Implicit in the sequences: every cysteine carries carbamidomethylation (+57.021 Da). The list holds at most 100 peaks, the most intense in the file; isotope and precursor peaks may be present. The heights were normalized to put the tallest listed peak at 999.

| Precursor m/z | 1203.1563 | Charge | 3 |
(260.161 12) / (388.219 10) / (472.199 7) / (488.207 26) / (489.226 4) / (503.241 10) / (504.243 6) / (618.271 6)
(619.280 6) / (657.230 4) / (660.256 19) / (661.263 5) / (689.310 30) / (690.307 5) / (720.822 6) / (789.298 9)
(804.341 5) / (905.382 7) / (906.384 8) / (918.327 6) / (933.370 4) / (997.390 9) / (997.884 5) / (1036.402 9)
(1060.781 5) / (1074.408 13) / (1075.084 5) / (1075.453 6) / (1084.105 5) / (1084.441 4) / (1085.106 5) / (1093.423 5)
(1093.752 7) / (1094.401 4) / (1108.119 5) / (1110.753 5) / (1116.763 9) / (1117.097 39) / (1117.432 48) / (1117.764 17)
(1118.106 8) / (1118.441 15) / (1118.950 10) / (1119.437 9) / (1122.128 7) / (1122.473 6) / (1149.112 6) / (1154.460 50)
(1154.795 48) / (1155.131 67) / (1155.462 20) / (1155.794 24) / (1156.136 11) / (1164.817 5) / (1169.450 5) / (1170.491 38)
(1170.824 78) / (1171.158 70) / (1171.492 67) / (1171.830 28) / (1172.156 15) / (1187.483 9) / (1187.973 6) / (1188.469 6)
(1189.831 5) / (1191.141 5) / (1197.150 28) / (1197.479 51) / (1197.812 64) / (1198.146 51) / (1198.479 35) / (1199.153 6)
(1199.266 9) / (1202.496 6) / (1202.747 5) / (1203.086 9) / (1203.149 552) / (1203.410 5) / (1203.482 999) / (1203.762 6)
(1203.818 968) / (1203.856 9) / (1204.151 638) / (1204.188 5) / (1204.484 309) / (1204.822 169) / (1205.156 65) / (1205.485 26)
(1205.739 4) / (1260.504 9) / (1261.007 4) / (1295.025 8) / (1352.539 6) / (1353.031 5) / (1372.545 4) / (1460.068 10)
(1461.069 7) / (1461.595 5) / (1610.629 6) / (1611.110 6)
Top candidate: TRDDGDEEGLLTHS[Phospho]EEELEHSQDTDADDGALQ
Est. probability: 80%
Also possible: TRDDGDEEGLLT[Phospho]HSEEELEHSQDTDADDGALQ, probability 20%
Source protein: RNA-binding protein Raly (RALY, Q9UKM9) | Protein positions: 275-306 | Taxon: Homo sapiens
Peak annotations for the first candidate: 260.161 y2 | 388.219 y4 | 488.207 b4 | 503.241 y5 | 504.243 y5 isotope | 618.271 y6 | 660.256 b6 | 661.263 b6 isotope | 689.310 y7 | 789.298 b7 | 804.341 y8 | 905.382 y9 | 906.384 y9 isotope | 918.327 b8 | 997.390 b17++ | 997.884 b17++ isotope | 1117.432 y30+++ | 1117.764 y30+++ isotope | 1118.106 y30+++ 2nd isotope | 1118.441 y30+++ 3rd isotope | 1170.491 precursor-H3PO4+++ | 1170.824 precursor-H3PO4+++ isotope | 1171.158 precursor-H3PO4+++ 2nd isotope | 1171.492 precursor-H3PO4+++ 3rd isotope | 1197.150 precursor-H2O+++ | 1197.479 precursor-H2O+++ isotope | 1197.812 precursor-H2O+++ 2nd isotope | 1198.146 precursor-H2O+++ 3rd isotope | 1203.149 precursor+++ | 1203.482 precursor+++ isotope | 1203.818 precursor+++ 2nd isotope | 1204.151 precursor+++ 3rd isotope | 1260.504 y22++ | 1261.007 y22++ isotope | 1372.545 y13 | 1460.068 b25++ | 1610.629 b28++

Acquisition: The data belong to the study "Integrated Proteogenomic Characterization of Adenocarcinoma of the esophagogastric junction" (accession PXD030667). The sample was prepared from Homo sapiens. Protease for the digest: trypsin. Mass spectrometer used: autoflex.